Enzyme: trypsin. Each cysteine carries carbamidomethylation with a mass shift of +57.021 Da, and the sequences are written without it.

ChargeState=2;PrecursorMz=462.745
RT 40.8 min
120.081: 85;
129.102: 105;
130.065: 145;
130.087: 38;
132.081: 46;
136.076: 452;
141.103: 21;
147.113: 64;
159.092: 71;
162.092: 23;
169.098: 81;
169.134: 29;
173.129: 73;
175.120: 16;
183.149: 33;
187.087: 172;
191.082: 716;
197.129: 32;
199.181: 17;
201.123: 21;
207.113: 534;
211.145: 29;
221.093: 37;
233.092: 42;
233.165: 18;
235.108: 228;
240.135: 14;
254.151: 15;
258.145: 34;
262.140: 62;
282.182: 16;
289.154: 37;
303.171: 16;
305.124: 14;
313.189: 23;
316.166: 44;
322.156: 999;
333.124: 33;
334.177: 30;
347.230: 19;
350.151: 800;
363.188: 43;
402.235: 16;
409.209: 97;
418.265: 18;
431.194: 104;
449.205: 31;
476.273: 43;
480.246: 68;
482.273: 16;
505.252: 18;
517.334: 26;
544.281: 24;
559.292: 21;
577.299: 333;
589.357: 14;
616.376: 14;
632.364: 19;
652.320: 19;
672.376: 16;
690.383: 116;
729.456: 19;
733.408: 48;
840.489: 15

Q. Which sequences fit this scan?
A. SFLPAFDK
ID confidence: 99%

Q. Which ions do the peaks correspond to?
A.
| m/z | ion |
|---|---|
| 207.113 | a(2)+ |
| 577.299 | y(5)+ |
| 235.108 | b(2)+ |
| 690.383 | y(6)+ |
| 129.102 | y(1)-H2O+ |
| 431.194 | int. PAFD |
| 409.209 | y(3)+ |
| 120.081 | imm. F |
| 480.246 | y(4)+ |
| 147.113 | y(1)+ |
| 262.140 | y(2)+ |
| 316.166 | int. PAF |
| 130.087 | y(1)-NH3+ |
| 289.154 | y(5)++ |
| 559.292 | y(5)-H2O+ |
| 282.182 | int. LPA |
| 672.376 | y(6)-H2O+ |

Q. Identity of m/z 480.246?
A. At m/z 480.246 the ion is y(4)+, which denotes the last 4 residues (AFDK), charge 1+.

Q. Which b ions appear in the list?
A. b2.